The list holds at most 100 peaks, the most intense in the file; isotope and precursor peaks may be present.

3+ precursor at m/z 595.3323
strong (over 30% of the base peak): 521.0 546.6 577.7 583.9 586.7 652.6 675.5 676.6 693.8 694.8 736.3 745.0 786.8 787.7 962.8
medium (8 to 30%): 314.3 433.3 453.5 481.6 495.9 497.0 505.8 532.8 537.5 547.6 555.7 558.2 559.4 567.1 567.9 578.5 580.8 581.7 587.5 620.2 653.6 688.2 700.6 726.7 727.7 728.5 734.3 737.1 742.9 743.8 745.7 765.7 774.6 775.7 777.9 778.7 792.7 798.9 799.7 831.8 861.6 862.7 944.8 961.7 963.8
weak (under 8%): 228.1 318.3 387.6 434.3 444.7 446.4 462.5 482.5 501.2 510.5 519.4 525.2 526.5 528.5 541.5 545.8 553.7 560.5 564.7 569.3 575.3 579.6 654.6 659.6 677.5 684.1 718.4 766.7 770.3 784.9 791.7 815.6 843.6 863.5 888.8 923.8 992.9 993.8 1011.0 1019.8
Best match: VITPAGIISASVEIDNGK (0.99)
PTMs: none; Monoisotopic mass: 1782.9727 Da; Precursor mass error: +1.3 ppm; Bonds covered: 10 of 17; Order taken from the database: V1-I2, P4-I7, S9-A10, N16-K18
Matched peaks: 318.3: y3+ | 433.3: y4+ | 675.5: y6+ | 774.6: y7+ | 861.6: y8+ | 1019.8: y10+ | 510.5: y10++ | 567.1: y11++ | 736.3: y15++ | 786.8: y16++ | 314.3: b3+ | 652.6: b7+ | 765.7: b8+ | 923.8: b10+ | 462.5: b10++ | 555.7: b12++ | 620.2: b13++ | 734.3: b15++ | 528.5: y5-H2O+ | 546.6: y5+ or b12-H2O++ | 434.3: y4+ M+1 | 653.6: b7+ M+1 | 766.7: b8+ M+1 | 775.7: y7+ M+1 | 862.7: y8+ M+1

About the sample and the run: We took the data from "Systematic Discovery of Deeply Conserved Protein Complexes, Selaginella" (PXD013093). Species: Selaginella moellendorffii. The enzyme used for digestion was trypsin. The mass spectrometer used for acquisition was Orbitrap Fusion Lumos. Expect fragment mass errors of up to 0.5 m/z.